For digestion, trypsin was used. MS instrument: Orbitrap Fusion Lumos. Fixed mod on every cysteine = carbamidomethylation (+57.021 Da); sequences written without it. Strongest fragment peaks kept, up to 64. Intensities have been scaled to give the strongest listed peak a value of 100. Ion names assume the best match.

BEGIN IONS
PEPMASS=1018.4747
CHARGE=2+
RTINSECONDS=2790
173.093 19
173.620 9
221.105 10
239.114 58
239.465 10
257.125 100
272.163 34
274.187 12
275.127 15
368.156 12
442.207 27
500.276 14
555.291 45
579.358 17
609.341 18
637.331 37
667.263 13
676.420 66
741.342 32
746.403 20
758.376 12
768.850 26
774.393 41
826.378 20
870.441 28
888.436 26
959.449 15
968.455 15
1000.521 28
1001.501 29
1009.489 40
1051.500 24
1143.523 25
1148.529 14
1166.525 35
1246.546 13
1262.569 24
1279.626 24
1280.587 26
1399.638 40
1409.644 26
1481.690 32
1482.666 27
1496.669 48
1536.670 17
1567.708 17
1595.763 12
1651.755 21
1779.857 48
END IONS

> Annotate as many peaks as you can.
257.125 (y(2)), 442.207 (y(4)), 555.291 (y(5)), 870.441 (y(8)), 1148.529 (y(10)), 1262.569 (y(11)), 1399.638 (y(12)), 1536.670 (y(13)), 768.850 (y(13)^2+), 173.093 (b(2)), 272.163 (b(3)), 500.276 (b(5)), 637.331 (b(6)), 774.393 (b(7)), 888.436 (b(8)), 1051.500 (b(9)), 1166.525 (b(10)), 1279.626 (b(11)), 1481.690 (b(13)), 741.342 (b(13)^2+), 1651.755 (b(15)), 826.378 (b(15)^2+), 1779.857 (b(16)), 239.114 (y(2)-H2O), 368.156 (y(3)-NH3), 959.449 (y(17)-NH3^2+), 609.341 (a(6)), 746.403 (a(7)), 1009.489 (precursor-H2O^2+), 275.127 (internal HH)

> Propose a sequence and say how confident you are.
TAVIDHHNYDISDLGQHT
Confidence: confident